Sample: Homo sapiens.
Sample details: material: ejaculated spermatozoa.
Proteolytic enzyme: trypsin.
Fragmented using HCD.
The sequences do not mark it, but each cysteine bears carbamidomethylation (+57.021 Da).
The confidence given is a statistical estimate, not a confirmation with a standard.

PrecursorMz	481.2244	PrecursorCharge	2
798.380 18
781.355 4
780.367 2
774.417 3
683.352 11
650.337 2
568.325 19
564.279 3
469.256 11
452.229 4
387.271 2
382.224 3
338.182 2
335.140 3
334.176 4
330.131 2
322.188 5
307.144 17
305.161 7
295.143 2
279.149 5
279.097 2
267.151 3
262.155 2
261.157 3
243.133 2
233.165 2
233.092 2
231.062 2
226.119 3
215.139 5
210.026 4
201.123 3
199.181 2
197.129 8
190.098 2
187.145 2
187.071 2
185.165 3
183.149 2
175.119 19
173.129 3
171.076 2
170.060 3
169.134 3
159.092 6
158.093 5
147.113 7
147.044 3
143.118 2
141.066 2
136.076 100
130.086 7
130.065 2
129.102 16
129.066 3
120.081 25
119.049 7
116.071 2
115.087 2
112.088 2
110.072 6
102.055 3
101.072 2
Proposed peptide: YN[Deamidated]DVFFR
Confidence in the match: confident
Calculated monoisotopic mass: 960.4341 Da; Explained intensity: 58%; Cleavages seen: 6 of 6; Measured neutral mass: 960.434 Da; Residues the ladder does not order: none
Fragment assignments: {"175.119": "y1", "322.188": "y2", "469.256": "y3", "568.325": "y4", "683.352": "y5", "798.380": "y6", "279.097": "b2", "158.093": "y1-17", "305.161": "y2-17", "452.229": "y3-17", "780.367": "y6-18", "781.355": "y6-17", "231.062": "int N[Deamidated]D", "267.151": "int FF-28", "295.143": "int FF", "330.131": "int N[Deamidated]DV", "112.088": "immonium R-17", "120.081": "immonium F", "136.076": "immonium Y"}